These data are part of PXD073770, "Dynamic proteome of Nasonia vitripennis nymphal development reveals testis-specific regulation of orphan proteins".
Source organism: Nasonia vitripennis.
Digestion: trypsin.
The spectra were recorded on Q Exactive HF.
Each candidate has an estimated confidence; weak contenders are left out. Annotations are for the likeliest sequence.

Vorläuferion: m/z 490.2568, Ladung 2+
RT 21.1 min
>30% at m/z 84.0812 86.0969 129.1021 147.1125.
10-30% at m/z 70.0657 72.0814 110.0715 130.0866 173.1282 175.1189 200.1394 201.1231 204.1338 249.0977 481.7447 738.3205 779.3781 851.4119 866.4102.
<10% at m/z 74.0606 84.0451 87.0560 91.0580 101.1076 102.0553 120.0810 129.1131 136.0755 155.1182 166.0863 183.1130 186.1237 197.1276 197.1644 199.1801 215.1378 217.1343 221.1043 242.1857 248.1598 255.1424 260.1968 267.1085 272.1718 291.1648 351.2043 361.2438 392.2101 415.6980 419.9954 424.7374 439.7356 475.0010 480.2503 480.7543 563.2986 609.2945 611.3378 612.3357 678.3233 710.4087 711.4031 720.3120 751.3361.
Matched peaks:
* 147.1125 = y(1)+
* 204.1338 = y(2)+
* 351.2043 = y(3)+
* 480.2503 = y(4)+
* 609.2945 = y(5)+
* 738.3205 = y(6)+
* 851.4119 = y(7)+
* 242.1857 = b(2)+
* 129.1021 = y(1)-H2O+
* 130.0866 = y(1)-NH3+
* 186.1237 = y(2)-H2O+
* 720.3120 = y(6)-H2O+
* 101.1076 = a(1)+
* 481.7447 = prec-NH3++
* 84.0451 = imm. E-H2O
* 84.0812 = imm. K-NH3
* 86.0969 = imm. L/I
* 102.0553 = imm. E
* 120.0810 = imm. F
Interpretation: KLEEEFGK
Confidence in the match: 99%
Lower-ranked matches: nothing close
Modifications: none; Elemental formula: C44H70N10O15; Precursor error: -3.2 ppm; Backbone bonds with an ion: 7 of 7; Species: Nasonia vitripennis; Residues whose order the peaks leave open: none
Likely co-fragmented peptide: ISTDSDITK/2 at m/z 490.25, with b(2)+ 201.1231, y(2)+ 248.1598, y(3)+ 361.2438, y(5)+ 563.2986, y(7)+ 779.3781, y(8)+ 866.4102